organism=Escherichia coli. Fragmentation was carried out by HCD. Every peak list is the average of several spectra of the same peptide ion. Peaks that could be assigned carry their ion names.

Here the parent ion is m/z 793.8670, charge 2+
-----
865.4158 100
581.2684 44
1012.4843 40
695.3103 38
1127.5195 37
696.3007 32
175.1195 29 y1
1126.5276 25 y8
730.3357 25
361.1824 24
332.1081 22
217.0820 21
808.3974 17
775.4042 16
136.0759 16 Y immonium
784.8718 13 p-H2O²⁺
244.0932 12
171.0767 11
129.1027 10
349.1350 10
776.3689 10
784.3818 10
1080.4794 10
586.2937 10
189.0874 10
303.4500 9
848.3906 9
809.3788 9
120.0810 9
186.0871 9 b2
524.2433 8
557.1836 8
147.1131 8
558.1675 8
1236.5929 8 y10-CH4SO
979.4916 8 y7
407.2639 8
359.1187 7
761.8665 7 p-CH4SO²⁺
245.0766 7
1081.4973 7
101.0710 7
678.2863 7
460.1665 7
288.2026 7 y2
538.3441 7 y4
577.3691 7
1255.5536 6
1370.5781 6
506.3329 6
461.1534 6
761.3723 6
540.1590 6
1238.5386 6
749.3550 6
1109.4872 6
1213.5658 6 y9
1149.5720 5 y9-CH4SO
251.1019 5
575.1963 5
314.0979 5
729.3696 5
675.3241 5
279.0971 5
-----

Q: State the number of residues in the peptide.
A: Number of residues: 13.

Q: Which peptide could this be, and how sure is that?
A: ANTSSM[Oxidation]DYYHLLR
Estimated confidence: almost certain
Close rivals: none

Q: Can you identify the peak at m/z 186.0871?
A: m/z 186.0871 is labelled b2, which refers to the first 2 residues (AN), charge 1+.

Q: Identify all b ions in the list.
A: b2.

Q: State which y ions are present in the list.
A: y1, y2, y4, y7, y8 and y9.